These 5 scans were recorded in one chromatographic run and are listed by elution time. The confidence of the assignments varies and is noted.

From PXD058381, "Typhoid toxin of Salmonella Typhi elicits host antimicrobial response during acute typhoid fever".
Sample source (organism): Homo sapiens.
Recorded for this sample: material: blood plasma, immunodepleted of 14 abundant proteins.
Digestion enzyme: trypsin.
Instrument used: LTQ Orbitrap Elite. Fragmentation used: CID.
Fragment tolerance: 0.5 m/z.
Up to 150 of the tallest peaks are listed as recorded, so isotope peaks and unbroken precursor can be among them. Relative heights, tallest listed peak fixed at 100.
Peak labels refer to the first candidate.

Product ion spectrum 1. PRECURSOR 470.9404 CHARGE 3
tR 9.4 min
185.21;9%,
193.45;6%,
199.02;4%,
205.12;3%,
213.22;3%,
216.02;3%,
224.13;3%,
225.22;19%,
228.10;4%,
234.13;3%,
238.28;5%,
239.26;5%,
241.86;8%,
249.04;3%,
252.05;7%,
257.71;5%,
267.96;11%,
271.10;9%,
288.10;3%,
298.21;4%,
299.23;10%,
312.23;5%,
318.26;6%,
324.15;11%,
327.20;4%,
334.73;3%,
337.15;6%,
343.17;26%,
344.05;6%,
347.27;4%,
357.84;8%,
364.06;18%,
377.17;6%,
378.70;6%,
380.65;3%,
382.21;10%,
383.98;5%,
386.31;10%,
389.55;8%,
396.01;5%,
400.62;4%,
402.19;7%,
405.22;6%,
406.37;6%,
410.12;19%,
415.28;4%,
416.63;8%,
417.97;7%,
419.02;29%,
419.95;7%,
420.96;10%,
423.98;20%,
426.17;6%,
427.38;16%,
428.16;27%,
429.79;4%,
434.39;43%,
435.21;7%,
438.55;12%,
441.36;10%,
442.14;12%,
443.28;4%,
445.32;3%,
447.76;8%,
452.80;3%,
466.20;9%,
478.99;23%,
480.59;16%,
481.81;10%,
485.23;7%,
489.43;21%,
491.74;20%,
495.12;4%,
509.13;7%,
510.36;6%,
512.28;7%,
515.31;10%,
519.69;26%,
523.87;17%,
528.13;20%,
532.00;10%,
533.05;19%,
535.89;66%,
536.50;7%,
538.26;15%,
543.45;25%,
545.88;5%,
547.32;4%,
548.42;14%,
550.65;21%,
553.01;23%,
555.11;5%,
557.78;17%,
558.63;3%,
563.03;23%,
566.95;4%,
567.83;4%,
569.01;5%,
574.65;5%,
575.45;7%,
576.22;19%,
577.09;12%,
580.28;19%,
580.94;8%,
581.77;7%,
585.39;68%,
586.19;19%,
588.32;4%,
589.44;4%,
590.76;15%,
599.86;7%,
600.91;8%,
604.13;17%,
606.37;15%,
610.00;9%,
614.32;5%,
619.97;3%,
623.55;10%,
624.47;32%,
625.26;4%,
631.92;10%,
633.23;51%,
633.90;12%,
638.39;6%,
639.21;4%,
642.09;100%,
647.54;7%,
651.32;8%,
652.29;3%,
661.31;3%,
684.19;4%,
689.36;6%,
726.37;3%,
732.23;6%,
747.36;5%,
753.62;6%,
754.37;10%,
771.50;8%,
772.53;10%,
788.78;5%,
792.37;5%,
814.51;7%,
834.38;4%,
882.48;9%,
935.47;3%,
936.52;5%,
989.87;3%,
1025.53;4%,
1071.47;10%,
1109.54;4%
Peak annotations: 225.22 [b2-NH3+] | 234.13 [y2+] | 343.17 [y6++] | 347.27 [y3+] | 386.31 [y7++] | 434.39 [y4+] | 435.21 [y4+ M+1] | 478.99 [y9++] | 489.43 [b9++] | 512.28 [b5+] | 533.05 [b10++] | 535.89 [y10++] | 547.32 [y5+] | 585.39 [y11++] | 633.23 [b12++] | 642.09 [y12++] | 771.50 [y7+]
First choice: KLVNGQSHISLSK [99%]
Molecular formula: C61H107N19O19

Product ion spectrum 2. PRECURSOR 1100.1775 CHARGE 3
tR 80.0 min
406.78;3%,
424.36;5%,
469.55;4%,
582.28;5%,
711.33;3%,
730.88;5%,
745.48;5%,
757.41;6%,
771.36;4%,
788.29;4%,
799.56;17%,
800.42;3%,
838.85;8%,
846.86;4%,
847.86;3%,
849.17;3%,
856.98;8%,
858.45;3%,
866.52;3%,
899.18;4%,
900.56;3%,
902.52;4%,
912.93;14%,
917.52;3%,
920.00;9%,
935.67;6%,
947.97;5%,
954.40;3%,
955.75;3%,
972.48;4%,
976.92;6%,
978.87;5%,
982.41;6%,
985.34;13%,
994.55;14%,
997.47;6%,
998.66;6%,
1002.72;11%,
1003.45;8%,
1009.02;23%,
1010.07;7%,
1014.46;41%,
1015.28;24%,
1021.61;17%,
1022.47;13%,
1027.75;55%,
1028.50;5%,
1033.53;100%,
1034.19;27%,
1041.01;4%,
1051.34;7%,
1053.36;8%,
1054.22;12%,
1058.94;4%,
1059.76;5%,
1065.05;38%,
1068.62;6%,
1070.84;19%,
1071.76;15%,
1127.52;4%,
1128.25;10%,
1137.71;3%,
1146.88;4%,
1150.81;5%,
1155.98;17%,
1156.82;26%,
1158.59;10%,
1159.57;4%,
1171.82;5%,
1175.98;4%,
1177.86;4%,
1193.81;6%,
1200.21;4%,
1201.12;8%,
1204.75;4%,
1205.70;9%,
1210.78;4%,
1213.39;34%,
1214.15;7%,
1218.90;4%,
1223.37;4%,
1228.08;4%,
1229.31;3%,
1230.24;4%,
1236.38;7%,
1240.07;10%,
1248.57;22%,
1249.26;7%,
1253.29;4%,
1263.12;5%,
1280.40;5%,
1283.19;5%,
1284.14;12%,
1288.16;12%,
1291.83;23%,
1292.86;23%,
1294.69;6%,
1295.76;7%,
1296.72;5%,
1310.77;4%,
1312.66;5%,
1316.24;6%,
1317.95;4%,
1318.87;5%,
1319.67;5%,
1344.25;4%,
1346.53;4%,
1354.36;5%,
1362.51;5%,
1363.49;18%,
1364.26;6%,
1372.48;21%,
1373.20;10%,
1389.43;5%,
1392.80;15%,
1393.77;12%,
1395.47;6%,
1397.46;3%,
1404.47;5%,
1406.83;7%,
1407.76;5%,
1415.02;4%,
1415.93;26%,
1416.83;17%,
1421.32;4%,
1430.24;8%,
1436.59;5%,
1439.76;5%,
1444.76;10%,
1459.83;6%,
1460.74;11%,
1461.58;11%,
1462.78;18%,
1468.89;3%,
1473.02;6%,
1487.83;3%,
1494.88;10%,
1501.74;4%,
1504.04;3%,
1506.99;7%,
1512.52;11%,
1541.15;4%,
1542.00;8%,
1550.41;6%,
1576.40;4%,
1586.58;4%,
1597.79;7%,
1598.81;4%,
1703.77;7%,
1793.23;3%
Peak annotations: no ion series assigned
First choice: unknown

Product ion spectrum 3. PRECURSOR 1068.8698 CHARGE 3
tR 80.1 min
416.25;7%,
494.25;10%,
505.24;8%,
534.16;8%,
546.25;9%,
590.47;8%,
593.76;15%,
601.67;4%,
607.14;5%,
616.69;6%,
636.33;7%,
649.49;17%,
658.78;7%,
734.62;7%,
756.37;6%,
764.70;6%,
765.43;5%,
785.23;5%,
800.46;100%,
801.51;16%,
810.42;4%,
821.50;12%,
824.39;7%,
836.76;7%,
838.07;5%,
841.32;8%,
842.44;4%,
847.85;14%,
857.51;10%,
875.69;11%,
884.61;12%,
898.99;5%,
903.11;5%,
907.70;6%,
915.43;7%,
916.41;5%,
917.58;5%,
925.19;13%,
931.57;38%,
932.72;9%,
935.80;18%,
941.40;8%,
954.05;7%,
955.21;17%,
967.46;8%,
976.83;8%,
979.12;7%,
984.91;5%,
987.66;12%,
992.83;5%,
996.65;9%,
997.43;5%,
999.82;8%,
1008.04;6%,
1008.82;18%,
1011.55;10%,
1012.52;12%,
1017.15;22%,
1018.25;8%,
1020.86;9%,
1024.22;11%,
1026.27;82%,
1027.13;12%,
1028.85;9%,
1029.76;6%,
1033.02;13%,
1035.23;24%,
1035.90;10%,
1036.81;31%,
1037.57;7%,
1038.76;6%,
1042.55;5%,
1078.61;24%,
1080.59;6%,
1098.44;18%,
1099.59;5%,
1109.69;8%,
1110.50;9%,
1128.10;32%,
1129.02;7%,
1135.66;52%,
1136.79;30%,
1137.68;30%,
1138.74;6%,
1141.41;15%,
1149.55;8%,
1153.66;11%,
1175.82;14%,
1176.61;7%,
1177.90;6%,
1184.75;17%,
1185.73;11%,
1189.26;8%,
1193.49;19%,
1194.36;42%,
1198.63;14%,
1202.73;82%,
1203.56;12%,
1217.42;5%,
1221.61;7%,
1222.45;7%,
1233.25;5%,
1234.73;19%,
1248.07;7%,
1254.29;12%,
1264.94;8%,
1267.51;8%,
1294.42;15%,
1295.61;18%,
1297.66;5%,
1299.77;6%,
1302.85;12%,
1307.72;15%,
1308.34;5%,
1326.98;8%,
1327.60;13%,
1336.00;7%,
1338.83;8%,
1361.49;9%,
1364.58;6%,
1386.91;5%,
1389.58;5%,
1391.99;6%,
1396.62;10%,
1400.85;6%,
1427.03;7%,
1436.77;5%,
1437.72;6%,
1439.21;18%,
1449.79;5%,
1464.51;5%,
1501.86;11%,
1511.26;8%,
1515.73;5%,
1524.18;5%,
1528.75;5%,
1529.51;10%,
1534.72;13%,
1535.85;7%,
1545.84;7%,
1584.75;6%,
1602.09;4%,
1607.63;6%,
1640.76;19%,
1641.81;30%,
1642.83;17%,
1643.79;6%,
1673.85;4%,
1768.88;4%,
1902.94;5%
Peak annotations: 590.47 [y5+] | 800.46 [y7+] | 801.51 [y7+ M+1] | 875.69 [b17-H2O++] | 884.61 [b17++] | 931.57 [y8+] | 932.72 [y8+ M+1] | 1026.27 [b20-H2O++] | 1035.23 [b20++] | 1078.61 [y9+] | 1109.69 [b10+] | 1128.10 [b22-H2O++] | 1135.66 [y10+] | 1136.79 [y10+ M+1] | 1149.55 [b11-NH3+] | 1202.73 [b23++] | 1234.73 [y11+] | 1267.51 [b12+] | 1307.72 [b25++] | 1436.77 [y13+]
First choice: HQGTITVNEEGTQATTVTTVGFMPLSTQVR isolated at M+1 [35%] or HQGTITVN[+0.9840]EEGTQATTVTTVGFMPLSTQVR [25%] or HQGTITVNEEGTQ[+0.9840]ATTVTTVGFMPLSTQVR [10%] or HQ[+0.9840]GTITVNEEGTQATTVTTVGFMPLSTQVR [10%]

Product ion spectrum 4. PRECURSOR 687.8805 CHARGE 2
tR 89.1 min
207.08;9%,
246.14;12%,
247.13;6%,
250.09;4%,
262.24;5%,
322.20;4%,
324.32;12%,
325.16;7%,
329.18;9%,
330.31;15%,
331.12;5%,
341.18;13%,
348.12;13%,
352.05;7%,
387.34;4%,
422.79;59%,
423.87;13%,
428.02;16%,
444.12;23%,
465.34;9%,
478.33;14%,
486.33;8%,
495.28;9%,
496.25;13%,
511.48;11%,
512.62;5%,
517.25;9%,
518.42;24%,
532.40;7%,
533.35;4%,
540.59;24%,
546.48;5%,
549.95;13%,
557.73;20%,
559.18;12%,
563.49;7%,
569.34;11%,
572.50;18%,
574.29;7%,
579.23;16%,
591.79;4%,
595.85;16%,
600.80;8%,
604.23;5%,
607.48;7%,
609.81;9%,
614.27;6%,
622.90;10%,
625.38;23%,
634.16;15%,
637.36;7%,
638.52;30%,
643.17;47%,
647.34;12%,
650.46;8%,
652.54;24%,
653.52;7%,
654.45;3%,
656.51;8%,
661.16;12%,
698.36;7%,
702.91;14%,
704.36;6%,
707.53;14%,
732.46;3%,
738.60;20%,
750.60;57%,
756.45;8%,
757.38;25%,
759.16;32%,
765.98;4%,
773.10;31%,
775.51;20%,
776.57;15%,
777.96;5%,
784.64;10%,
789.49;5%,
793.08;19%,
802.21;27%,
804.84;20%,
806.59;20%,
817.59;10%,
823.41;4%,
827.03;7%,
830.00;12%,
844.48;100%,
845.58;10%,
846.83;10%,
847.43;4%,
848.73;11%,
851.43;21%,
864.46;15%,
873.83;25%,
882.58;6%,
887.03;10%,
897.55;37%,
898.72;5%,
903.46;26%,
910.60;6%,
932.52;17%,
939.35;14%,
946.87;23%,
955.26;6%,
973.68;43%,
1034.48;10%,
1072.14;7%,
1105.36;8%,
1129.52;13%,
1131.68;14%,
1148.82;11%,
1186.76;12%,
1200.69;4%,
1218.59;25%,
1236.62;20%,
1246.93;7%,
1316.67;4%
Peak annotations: 246.14 [y2+] | 324.32 [b3-NH3+] | 341.18 [b3+] | 478.33 [b4+] | 607.48 [b5-H2O+] | 625.38 [b5+] | 637.36 [y5+] | 732.46 [y6-H2O+] | 738.60 [b6+] | 750.60 [y6+] | 897.55 [y7+] | 898.72 [y7+ M+1] | 1034.48 [y8+] | 1129.52 [b9+] | 1148.82 [y9+] | 1200.69 [b10+]
First choice: LLNHFLYEVAR [85%]
Molecular formula: C65H99N17O16

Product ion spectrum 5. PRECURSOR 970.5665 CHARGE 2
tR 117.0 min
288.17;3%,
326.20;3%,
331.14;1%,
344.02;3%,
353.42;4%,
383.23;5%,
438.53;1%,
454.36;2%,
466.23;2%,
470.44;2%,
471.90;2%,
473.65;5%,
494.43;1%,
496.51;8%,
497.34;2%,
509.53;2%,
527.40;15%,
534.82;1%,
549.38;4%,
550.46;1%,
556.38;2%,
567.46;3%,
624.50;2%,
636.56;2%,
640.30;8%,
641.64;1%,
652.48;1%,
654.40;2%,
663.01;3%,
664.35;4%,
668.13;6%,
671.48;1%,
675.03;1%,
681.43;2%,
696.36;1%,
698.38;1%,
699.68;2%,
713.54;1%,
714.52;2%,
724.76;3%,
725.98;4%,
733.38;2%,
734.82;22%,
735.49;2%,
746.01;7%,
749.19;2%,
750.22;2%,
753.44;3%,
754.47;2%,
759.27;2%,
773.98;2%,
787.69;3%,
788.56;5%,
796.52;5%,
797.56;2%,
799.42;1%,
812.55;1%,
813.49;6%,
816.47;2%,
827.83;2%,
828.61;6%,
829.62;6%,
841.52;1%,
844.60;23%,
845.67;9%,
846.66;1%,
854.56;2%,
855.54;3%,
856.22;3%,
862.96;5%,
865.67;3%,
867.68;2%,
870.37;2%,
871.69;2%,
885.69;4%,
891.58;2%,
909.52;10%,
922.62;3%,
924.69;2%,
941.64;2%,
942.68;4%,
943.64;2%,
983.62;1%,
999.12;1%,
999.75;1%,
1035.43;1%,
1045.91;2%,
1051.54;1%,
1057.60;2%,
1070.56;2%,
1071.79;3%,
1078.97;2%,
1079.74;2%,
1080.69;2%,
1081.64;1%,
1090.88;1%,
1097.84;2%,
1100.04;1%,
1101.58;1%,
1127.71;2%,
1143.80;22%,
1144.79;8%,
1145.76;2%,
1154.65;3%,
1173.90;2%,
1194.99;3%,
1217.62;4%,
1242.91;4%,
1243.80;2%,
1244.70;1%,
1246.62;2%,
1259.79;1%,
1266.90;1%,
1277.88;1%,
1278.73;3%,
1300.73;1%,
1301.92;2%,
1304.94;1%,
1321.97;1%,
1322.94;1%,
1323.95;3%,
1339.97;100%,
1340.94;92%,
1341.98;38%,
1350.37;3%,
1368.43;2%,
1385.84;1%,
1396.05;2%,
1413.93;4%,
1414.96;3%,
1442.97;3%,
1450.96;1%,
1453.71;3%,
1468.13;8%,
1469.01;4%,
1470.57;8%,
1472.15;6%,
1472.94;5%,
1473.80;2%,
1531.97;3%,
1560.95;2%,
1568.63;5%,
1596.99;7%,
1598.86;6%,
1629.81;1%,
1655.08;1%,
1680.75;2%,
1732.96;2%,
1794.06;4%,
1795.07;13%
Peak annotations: 326.20 [b3-H2O+] | 470.44 [y4+] | 527.40 [y5+] | 640.30 [y6+] | 681.43 [b6-NH3+] | 734.82 [y13++] | 787.69 [y7+] | 844.60 [y8+] | 845.67 [y8+ M+1] | 1079.74 [b9-NH3+] | 1143.80 [y10+] | 1144.79 [y10+ M+1] | 1242.91 [y11+] | 1243.80 [y11+ M+1] | 1339.97 [y12+] | 1340.94 [y12+ M+1] | 1413.93 [b12+] | 1414.96 [b12+ M+1] | 1596.99 [y14+]
First choice: [+27.9949]-TTIEKPVWLGFLGPIIK [80%]